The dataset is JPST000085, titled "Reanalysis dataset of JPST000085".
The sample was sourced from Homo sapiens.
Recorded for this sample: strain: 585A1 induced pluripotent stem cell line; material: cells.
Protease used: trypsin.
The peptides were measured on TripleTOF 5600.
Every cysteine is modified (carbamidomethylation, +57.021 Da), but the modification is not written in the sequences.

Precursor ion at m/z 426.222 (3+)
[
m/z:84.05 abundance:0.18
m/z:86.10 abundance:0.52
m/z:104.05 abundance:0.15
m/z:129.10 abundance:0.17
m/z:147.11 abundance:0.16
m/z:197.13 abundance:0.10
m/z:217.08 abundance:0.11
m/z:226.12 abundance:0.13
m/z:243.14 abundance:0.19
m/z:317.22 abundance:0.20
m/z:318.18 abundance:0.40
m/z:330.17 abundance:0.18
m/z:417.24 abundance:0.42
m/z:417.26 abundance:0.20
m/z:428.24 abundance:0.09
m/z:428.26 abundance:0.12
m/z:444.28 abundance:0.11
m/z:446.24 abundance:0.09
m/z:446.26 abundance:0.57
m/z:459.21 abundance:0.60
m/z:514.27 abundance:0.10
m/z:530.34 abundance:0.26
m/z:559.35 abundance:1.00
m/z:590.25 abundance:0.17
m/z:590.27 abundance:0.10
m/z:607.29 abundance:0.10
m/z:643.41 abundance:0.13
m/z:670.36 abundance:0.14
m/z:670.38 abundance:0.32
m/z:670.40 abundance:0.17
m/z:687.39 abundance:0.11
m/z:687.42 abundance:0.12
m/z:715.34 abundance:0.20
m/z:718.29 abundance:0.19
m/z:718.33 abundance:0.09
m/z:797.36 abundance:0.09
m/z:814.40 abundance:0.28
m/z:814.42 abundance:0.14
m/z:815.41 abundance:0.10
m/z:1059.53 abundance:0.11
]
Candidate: TDLEMQIEGLK, 99%
Modified residues: none | Elemental formula: C54H93N13O20S | Theoretical neutral mass: 1275.6381 Da | Cleavages seen: 8 of 10 | Measured neutral mass: 1275.644 Da | Stretches of unproven order: T1-D2, G9-L10
What each peak is: [(147.11, "y1"), (317.22, "y3"), (446.26, "y4"), (559.35, "y5"), (217.08, "b2"), (330.17, "b3"), (459.21, "b4"), (590.25, "b5"), (129.10, "y1-18"), (428.26, "y4-18"), (670.38, "y6-17"), (243.14, "int(LE)"), (84.05, "imm. E-18"), (86.10, "imm. L/I"), (104.05, "imm. M")]